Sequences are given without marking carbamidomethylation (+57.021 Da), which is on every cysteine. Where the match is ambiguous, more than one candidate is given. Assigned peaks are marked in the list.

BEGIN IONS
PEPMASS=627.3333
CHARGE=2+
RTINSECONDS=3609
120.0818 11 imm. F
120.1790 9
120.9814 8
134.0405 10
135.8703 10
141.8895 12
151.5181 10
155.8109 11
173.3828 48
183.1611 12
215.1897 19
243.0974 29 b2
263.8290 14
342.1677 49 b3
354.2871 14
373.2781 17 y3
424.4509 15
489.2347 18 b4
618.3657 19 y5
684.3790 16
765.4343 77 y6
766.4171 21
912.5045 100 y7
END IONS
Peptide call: [+27.9949]-DVVFFMNLLK - 90%
Mods: formylation on the N-terminus
Intensity explained: 59%
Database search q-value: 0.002
Protein: Bacterial extracellular solute-binding protein (FEAC_09250, A0A0D8FVB3)
Protein's organism: Ferrimicrobium acidiphilum
Residues whose order the peaks leave open: D1-V2, M6-N7, L8-K10

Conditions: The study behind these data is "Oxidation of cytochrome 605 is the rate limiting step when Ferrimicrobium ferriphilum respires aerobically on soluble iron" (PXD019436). The sample originates from Ferrimicrobium acidiphilum DSM 19497. Sample conditions: strain: DSM 19497; material: cells. The protease used was trypsin. Instrument: Orbitrap Fusion; fragmentation: HCD.